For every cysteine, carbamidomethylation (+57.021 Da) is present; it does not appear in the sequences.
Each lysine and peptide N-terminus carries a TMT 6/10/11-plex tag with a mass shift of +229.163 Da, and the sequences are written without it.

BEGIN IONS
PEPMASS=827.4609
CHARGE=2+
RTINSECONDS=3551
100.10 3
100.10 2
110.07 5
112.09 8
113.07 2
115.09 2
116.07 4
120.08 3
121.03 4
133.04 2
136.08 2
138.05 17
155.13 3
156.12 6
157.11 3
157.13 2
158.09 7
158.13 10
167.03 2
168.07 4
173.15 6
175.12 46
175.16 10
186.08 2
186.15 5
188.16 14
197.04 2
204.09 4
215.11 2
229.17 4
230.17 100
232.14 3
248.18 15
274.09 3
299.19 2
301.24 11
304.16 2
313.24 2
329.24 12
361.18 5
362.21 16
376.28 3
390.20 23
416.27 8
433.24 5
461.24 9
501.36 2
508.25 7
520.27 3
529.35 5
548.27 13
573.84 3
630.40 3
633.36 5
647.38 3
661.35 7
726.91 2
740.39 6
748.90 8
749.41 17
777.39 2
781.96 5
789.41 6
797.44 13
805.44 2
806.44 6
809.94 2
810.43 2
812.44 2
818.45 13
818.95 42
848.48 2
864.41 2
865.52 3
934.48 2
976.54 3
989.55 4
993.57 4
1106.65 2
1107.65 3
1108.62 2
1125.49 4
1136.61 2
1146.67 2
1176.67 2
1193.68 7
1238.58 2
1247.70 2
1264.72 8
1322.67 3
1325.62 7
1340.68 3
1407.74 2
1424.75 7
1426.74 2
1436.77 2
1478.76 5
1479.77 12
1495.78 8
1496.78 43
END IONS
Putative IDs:
* CASIQKFGER [tentative]
* CASLQKFGER [tentative]
Mass alone cannot separate the I and L versions.
Observed mass: 1652.907 Da
Peak labels (best match):
- immonium R-17, 112.09
- immonium F, 120.08
- immonium C(cam), 133.04
- y1-18, 157.11
- y1-17, 158.09
- y1, 175.12
- tag ion, 230.17
- y2, 304.16
- y3, 361.18
- a1, 362.21
- b1, 390.20
- a2, 433.24
- b2, 461.24
- y4, 508.25
- a3, 520.27
- b3, 548.27
- b6^2+, 573.84
- b7^2+, 647.38
- b4, 661.35
- b5, 789.41
- prec-18^2+, 818.45
- prec-17^2+, 818.95
- y5-17, 848.48
- y6-17, 976.54
- y6, 993.57
- y7, 1106.65
- y7 isotope, 1107.65
- b6, 1146.67
- y8, 1193.68
- y9-17, 1247.70
- y9, 1264.72
Likely co-fragmented peptide: VSITCSGSSSNIGR/2 at m/z 827.42, with y2 232.14, b2 416.27, b3 529.35, b4 630.40, y8 777.39, b7 934.48, y11 1125.49, y12 1238.58, y13 1325.62

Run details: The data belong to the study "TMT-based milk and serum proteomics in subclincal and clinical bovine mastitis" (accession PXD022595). The material is from Bos taurus. Naturally occurring bovine mastitis was studied by quantifying milk and serum proteome changes in healthy cows, cows with subclinical mastitis and cows with clinical mastitis. Samples from individual cows were TMT sixplex labelled together with a pooled internal standard and analysed by shotgun LC-MS/MS; these runs are the serum sets. BCA protein assay; 35 µg protein reduced (DTT), alkylated (IAA), acetone-precipitated, trypsin-digested; TMT sixplex labelling with pooled internal standard; DDA LC-MS/MS on Q Exactive. Experimental condition: material: serum. The sample was digested using trypsin. Which instrument? Q Exactive.